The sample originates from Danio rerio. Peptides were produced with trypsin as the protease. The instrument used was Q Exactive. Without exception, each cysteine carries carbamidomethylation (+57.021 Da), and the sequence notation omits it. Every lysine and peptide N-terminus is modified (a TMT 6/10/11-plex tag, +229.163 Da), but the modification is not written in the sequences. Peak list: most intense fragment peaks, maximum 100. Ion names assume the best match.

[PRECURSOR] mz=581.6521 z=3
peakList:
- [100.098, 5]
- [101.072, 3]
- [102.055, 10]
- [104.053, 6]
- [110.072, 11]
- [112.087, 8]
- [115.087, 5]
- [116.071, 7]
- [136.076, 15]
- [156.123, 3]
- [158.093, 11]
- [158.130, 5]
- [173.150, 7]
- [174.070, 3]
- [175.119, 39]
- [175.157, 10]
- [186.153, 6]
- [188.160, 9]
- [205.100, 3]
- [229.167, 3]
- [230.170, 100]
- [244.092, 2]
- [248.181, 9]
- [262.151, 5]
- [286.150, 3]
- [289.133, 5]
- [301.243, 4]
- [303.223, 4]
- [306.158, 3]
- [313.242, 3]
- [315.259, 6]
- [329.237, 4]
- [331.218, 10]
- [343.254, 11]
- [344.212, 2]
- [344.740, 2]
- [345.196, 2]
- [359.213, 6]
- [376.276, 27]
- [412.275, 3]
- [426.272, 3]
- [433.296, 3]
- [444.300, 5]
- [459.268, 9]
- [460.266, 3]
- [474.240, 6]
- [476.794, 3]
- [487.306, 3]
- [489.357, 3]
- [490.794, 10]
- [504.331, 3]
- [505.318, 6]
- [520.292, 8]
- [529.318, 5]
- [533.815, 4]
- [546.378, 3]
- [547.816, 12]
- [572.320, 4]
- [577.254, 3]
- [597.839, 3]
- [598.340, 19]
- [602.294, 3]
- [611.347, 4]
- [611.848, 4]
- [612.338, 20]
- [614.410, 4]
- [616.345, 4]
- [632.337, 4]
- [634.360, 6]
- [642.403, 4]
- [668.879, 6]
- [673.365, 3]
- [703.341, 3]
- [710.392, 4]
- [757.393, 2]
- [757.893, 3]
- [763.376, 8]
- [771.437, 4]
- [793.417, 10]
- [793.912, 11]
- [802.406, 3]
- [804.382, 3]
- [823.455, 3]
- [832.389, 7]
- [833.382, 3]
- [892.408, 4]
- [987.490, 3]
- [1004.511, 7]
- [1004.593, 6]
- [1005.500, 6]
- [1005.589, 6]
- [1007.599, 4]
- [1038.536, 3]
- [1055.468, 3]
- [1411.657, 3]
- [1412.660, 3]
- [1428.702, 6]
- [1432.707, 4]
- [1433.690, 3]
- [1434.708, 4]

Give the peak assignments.
immonium E	102.055
immonium M	104.053
immonium R-NH3	112.087
immonium Y	136.076
y1-NH3	158.093
y1	175.119
whole tag	230.170
y2-NH3	289.133
a1	303.223
y2	306.158
b1	331.218
b2++	344.740
b3++	426.272
b4++	490.794
y4	520.292
b5++	547.816
b6++	612.338
b7++	668.879
b8-H2O++	710.392
y6	763.376
y7	892.408

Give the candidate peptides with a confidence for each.
- TKYENELTMR	very high
Probable second peptide in the scan: EDQTEYIEEK (3+), giving y1 376.276, b2 474.240, y2 505.318, b3 602.294, y3 634.360, b4 703.341, b5 832.389